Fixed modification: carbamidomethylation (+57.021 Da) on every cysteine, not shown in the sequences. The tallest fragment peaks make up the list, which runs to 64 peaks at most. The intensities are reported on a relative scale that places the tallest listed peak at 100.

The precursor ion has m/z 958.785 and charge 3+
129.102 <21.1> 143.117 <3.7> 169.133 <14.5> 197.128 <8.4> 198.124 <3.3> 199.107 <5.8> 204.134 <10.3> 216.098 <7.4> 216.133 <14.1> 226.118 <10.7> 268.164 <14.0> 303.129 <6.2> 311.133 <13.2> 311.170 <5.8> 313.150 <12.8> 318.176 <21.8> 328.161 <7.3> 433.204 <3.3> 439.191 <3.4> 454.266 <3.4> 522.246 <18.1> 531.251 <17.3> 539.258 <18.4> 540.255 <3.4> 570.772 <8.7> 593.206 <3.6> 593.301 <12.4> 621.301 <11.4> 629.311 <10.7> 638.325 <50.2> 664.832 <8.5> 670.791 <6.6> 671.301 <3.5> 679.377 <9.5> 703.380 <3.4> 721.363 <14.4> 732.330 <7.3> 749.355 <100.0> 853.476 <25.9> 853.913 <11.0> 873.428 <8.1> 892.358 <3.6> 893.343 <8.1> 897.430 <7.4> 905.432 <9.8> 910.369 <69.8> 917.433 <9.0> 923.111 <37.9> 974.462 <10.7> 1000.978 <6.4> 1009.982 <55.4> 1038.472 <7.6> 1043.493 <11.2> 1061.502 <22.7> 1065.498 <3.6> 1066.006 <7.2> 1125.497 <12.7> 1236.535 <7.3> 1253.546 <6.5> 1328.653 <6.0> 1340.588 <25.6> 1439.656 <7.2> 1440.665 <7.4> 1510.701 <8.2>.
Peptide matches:
1. [+42.0106]-QAQQMVQPQSPVAVSQSKPGCYDNGK, secure, 99%
Modifications: acetylation on the N-terminus
Formula: C120H192N36O42S2
Backbone bonds with an ion: 13 of 25
Source protein: Fibronectin (FN1, P02751)
Observed mass: 2873.333 Da
Annotation: y2+ at 204.134, y3+ at 318.176, y4+ at 433.204, y8+ at 910.369, y9+ at 1038.472, y10+ at 1125.497, y11+ at 1253.546, y12+ at 1340.588, y12++ at 670.791, y13+ at 1439.656, y14+ at 1510.701, y16++ at 853.913, y17++ at 897.430, y19++ at 1009.982, y1-H2O+ at 129.102, y8-H2O+ at 892.358, y8-NH3+ at 893.343, y11-NH3+ at 1236.535, y19-H2O++ at 1000.978, y20-NH3++ at 1065.498, internal PVA at 268.164, internal SQS at 303.129, internal PQS at 313.150, internal AQQ at 328.161, internal PVAVS at 454.266, internal PGCYD at 593.206, y20-NH3++ 13C at 1066.006, y13+ 13C at 1440.665

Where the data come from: The biological source of the sample is Homo sapiens. Primary human proximal tubular epithelial cells treated with hormones; lysates mixed with heavy SILAC spike-in standard, digested, fractionated (about 9 fractions per sample), analysed by LC-MS/MS on a Q Exactive. Sample details: material: primary proximal tubular epithelial cells; method: SILAC spike-in (heavy reference), Q Exactive. Tandem mass spectra were obtained by HCD.